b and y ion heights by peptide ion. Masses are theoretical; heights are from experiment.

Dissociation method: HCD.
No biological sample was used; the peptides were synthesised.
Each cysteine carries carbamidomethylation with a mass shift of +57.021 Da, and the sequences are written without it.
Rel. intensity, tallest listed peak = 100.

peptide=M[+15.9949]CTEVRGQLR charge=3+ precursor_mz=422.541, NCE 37
ion at 175.119, 38 [y1]; ion at 288.203, 8 [y2]; ion at 308.073, 3 [b2]; ion at 315.196, 19 [y5 2+]; ion at 364.730, 100 [y6 2+];
ion at 416.262, 3 [y3]; ion at 429.251, 34 [y7 2+]; ion at 473.283, 37 [y4]; ion at 479.775, 50 [y8 2+]; ion at 559.790, 26 [y9 2+]

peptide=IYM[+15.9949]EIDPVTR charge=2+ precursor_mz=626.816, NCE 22
ion at 175.119, 4 [y1]; ion at 276.167, 5 [y2]; ion at 277.155, 29 [b2]; ion at 375.235, 1 [y3]; ion at 424.190, 27 [b3];
ion at 472.288, 48 [y4]; ion at 488.742, 100 [y8 2+]; ion at 553.233, 26 [b4]; ion at 570.274, 69 [y9 2+]; ion at 587.315, 58 [y5];
ion at 666.317, 18 [b5]; ion at 700.399, 29 [y6]; ion at 781.344, 14 [b6]; ion at 829.441, 48 [y7]; ion at 878.396, 1 [b7];
ion at 976.477, 50 [y8]; ion at 977.465, 19 [b8]; ion at 1078.513, 1 [b9]; ion at 1139.540, 4 [y9]

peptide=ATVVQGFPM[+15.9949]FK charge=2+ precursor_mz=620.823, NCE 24
ion at 147.113, 4 [y1]; ion at 173.092, 9 [b2]; ion at 272.160, 25 [b3]; ion at 294.181, 5 [y2]; ion at 371.229, 35 [b4];
ion at 435.713, 14 [y7 2+]; ion at 441.217, 3 [y3]; ion at 485.247, 27 [y8 2+]; ion at 499.287, 14 [b5]; ion at 534.781, 15 [y9 2+];
ion at 538.269, 51 [y4]; ion at 556.309, 5 [b6]; ion at 585.305, 4 [y10 2+]; ion at 685.338, 17 [y5]; ion at 703.377, 9 [b7];
ion at 742.359, 100 [y6]; ion at 800.430, 1 [b8]; ion at 870.418, 80 [y7]; ion at 947.466, 1 [b9]; ion at 969.486, 49 [y8];
ion at 1068.555, 10 [y9]; ion at 1094.534, 2 [b10]

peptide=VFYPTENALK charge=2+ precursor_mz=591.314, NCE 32
ion at 147.113, 3 [y1]; ion at 247.144, 56 [b2]; ion at 260.197, 2 [y2]; ion at 331.234, 2 [y3]; ion at 338.187, 1 [y6 2+];
ion at 386.714, 35 [y7 2+]; ion at 410.207, 2 [b3]; ion at 445.277, 6 [y4]; ion at 468.245, 13 [y8 2+]; ion at 574.320, 5 [y5];
ion at 608.308, 1 [b5]; ion at 675.367, 16 [y6]; ion at 772.420, 100 [y7]; ion at 935.483, 45 [y8]; ion at 1082.552, 6 [y9]

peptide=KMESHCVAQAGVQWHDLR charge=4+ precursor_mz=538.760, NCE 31
ion at 175.119, 29 [y1]; ion at 205.097, 5 [b5 3+]; ion at 270.648, 23 [y4 2+]; ion at 288.203, 100 [y2]; ion at 307.142, 18 [b5 2+];
ion at 363.688, 8 [y5 2+]; ion at 387.157, 60 [b6 2+]; ion at 403.230, 44 [y3]; ion at 427.717, 16 [y6 2+]; ion at 436.691, 22 [b7 2+];
ion at 472.210, 24 [b8 2+]; ion at 477.251, 8 [y7 2+]; ion at 505.762, 31 [y8 2+]; ion at 536.239, 23 [b9 2+]; ion at 540.289, 93 [y4];
ion at 541.281, 76 [y9 2+]; ion at 571.758, 26 [b10 2+]; ion at 600.268, 37 [b11 2+]; ion at 605.310, 22 [y10 2+]; ion at 613.276, 37 [b5];
ion at 631.632, 5 [y16 3+]; ion at 640.828, 62 [y11 2+]; ion at 649.803, 14 [b12 2+]; ion at 675.312, 25 [y17 3+]; ion at 690.363, 18 [y12 2+];
ion at 726.368, 97 [y5]; ion at 770.378, 8 [y13 2+]; ion at 773.307, 6 [b6]; ion at 854.427, 57 [y6]; ion at 943.412, 7 [b8];
ion at 953.495, 13 [y7]; ion at 1010.517, 31 [y8]; ion at 1071.471, 6 [b9]; ion at 1081.554, 31 [y9]

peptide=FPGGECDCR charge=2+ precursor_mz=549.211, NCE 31
ion at 175.119, 2 [y1]; ion at 245.128, 6 [b2]; ion at 302.150, 2 [b3]; ion at 335.150, 26 [y2]; ion at 359.171, 1 [b4];
ion at 398.639, 1 [y6 2+]; ion at 427.150, 1 [y7 2+]; ion at 450.177, 2 [y3]; ion at 475.676, 100 [y8 2+]; ion at 488.214, 2 [b5];
ion at 610.207, 8 [y4]; ion at 739.250, 3 [y5]; ion at 763.272, 4 [b7]; ion at 796.271, 12 [y6]; ion at 853.293, 58 [y7];
ion at 950.345, 11 [y8]

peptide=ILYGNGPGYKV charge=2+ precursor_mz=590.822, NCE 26
ion at 118.086, 1 [y1]; ion at 227.175, 32 [b2]; ion at 246.181, 5 [y2]; ion at 390.239, 2 [b3]; ion at 409.245, 1 [y3];
ion at 447.260, 1 [b4]; ion at 477.738, 15 [y9 2+]; ion at 534.280, 5 [y10 2+]; ion at 563.319, 4 [y5]; ion at 618.325, 1 [b6];
ion at 620.340, 6 [y6]; ion at 734.383, 5 [y7]; ion at 791.405, 25 [y8]; ion at 935.462, 1 [b9]; ion at 954.468, 100 [y9];
ion at 1067.552, 16 [y10]

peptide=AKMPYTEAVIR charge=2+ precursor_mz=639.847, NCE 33
ion at 175.119, 6 [y1]; ion at 200.139, 36 [b2]; ion at 288.203, 1 [y2]; ion at 294.179, 1 [y5 2+]; ion at 331.180, 28 [b3];
ion at 387.271, 1 [y3]; ion at 428.233, 1 [b4]; ion at 458.309, 5 [y4]; ion at 474.761, 15 [y8 2+]; ion at 540.281, 7 [y9 2+];
ion at 552.792, 1 [b10 2+]; ion at 587.351, 4 [y5]; ion at 604.329, 1 [y10 2+]; ion at 688.399, 12 [y6]; ion at 851.462, 10 [y7];
ion at 892.423, 1 [b8]; ion at 948.515, 100 [y8]; ion at 1079.555, 22 [y9]

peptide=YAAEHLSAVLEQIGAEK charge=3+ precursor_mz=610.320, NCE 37
ion at 147.113, 23 [y1]; ion at 235.108, 22 [b2]; ion at 259.153, 3 [y5 2+]; ion at 276.155, 21 [y2]; ion at 286.627, 2 [b5 2+];
ion at 306.145, 3 [b3]; ion at 347.193, 19 [y3]; ion at 386.685, 5 [b7 2+]; ion at 404.214, 100 [y4]; ion at 422.203, 3 [b8 2+];
ion at 435.187, 2 [b4]; ion at 444.245, 2 [y8 2+]; ion at 517.298, 55 [y5]; ion at 572.246, 28 [b5]; ion at 645.357, 32 [y6];
ion at 685.330, 29 [b6]; ion at 697.886, 3 [y13 2+]; ion at 772.362, 25 [b7]; ion at 774.399, 59 [y7]; ion at 797.925, 2 [y15 2+];
ion at 833.444, 2 [y16 2+]; ion at 843.400, 61 [b8]; ion at 887.483, 41 [y8]; ion at 942.468, 50 [b9]; ion at 986.552, 6 [y9];
ion at 1055.552, 8 [b10]; ion at 1057.589, 6 [y10]; ion at 1144.621, 13 [y11]; ion at 1184.595, 4 [b11]; ion at 1257.705, 5 [y12]

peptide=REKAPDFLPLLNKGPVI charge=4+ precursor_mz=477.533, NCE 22
ion at 132.102, 41 [y1]; ion at 231.170, 2 [y2]; ion at 243.145, 2 [b4 2+]; ion at 328.223, 1 [y3]; ion at 349.185, 2 [b6 2+];
ion at 352.194, 4 [b9 3+]; ion at 370.737, 6 [y7 2+]; ion at 385.245, 3 [y4]; ion at 422.719, 7 [b7 2+]; ion at 479.261, 100 [b8 2+];
ion at 513.340, 4 [y5]; ion at 527.303, 28 [b14 3+]; ion at 527.788, 22 [b9 2+]; ion at 559.654, 20 [b15 3+]; ion at 584.330, 93 [b10 2+];
ion at 584.342, 93 [y16 3+]; ion at 592.677, 73 [b16 3+]; ion at 627.382, 41 [y6]; ion at 640.872, 13 [b11 2+]; ion at 697.893, 9 [b12 2+];
ion at 740.466, 18 [y7]; ion at 761.941, 2 [b13 2+]; ion at 790.451, 2 [b14 2+]; ion at 957.515, 8 [b8]

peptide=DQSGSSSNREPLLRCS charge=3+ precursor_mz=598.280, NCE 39
ion at 106.050, 10 [y1]; ion at 244.093, 37 [b2]; ion at 266.081, 16 [y2]; ion at 331.125, 4 [b3]; ion at 373.205, 2 [y6 2+];
ion at 422.182, 9 [y3]; ion at 515.777, 4 [y8 2+]; ion at 535.266, 12 [y4]; ion at 572.798, 8 [y9 2+]; ion at 616.314, 16 [y10 2+];
ion at 648.350, 4 [y5]; ion at 659.830, 22 [y11 2+]; ion at 703.346, 19 [y12 2+]; ion at 731.857, 58 [y13 2+]; ion at 745.403, 43 [y6];
ion at 775.373, 100 [y14 2+]; ion at 844.394, 4 [b15 2+]; ion at 874.445, 12 [y7]